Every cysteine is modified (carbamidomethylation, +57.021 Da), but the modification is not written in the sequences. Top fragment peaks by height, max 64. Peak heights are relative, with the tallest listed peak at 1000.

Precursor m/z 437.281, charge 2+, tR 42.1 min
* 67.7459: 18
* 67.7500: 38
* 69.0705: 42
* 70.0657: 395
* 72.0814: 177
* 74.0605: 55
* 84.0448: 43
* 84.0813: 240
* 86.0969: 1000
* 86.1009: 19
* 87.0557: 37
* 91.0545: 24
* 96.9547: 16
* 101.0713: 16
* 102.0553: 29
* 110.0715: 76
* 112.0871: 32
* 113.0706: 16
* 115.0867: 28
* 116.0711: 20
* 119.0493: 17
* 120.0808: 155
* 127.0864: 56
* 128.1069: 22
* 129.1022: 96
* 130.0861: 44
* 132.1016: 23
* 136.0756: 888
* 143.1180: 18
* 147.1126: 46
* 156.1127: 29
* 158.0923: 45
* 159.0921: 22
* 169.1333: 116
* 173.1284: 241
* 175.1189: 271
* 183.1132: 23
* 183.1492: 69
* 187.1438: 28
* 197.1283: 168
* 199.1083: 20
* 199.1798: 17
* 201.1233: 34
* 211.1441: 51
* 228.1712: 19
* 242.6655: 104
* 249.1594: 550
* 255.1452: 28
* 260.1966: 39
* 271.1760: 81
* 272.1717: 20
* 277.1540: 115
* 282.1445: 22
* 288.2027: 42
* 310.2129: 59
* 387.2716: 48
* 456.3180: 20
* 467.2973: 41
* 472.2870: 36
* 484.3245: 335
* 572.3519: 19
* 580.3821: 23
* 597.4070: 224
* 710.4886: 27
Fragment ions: 70.0657: immonium P, 72.0814: immonium V, 86.0969: immonium L/I, 112.0871: immonium R-NH3, 136.0756: immonium Y, 158.0923: y1-NH3, 169.1333: int. PV-CO, 175.1189: y1, 183.1492: int. LP-CO, 197.1283: int. PV, 211.1441: int. LP, 242.6655: y4^2, 249.1594: a2, 271.1760: y2-NH3, 277.1540: b2, 288.2027: y2, 310.2129: int. LPV, 387.2716: y3, 467.2973: y4-NH3, 484.3245: y4, 580.3821: y5-NH3, 597.4070: y5, 710.4886: y6
Putative peptide: YILPVIR
Certainty: near certain, 99%
Molecular formula: C43H72N10O9
Theoretical neutral mass: 872.5484 Da
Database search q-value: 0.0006
Peptide ends: one end was not made by the enzyme
Order not shown by the fragments: none

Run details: The proteins had been digested by trypsin. These are HCD spectra.